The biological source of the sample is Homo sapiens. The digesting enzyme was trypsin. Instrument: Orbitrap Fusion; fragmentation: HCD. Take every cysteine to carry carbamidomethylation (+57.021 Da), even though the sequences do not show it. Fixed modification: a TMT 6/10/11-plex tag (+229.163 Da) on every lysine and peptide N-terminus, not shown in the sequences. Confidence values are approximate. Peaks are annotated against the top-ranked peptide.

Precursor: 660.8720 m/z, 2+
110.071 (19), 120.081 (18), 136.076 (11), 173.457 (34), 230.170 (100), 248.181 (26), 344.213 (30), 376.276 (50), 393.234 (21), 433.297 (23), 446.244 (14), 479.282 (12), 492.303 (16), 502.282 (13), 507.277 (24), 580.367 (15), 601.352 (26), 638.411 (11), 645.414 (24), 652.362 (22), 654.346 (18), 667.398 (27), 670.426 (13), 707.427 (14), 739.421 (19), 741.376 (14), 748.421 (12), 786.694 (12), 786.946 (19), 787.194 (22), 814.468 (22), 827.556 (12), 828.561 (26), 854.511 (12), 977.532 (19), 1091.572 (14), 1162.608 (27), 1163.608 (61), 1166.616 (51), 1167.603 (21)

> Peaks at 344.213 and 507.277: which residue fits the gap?
Subtraction gives 163.064, which matches the residue mass of tyrosine (Y) (163.063).

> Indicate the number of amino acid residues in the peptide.
Residue count: 7.

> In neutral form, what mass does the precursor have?
1319.729 Da; that is (m/z − 1.00728) times 2.

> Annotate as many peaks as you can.
  230.170 cleaved tag
  376.276 y1
  344.213 b1
  667.398 y4
  507.277 b2
  433.297 y2
  814.468 y5
  652.362 parent-17^2+
  977.532 y6
  120.081 Imm-F
  654.346 b3
  580.367 y3
  741.376 b4
  479.282 a2
  136.076 Imm-Y

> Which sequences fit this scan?
  NYFSFGK - 99%
Probably co-isolated: SQGVFCCGPSPLTAIR/3 at m/z 660.34, with b3 502.282, b4 601.352, y6 670.426, b5 748.421, y8 854.511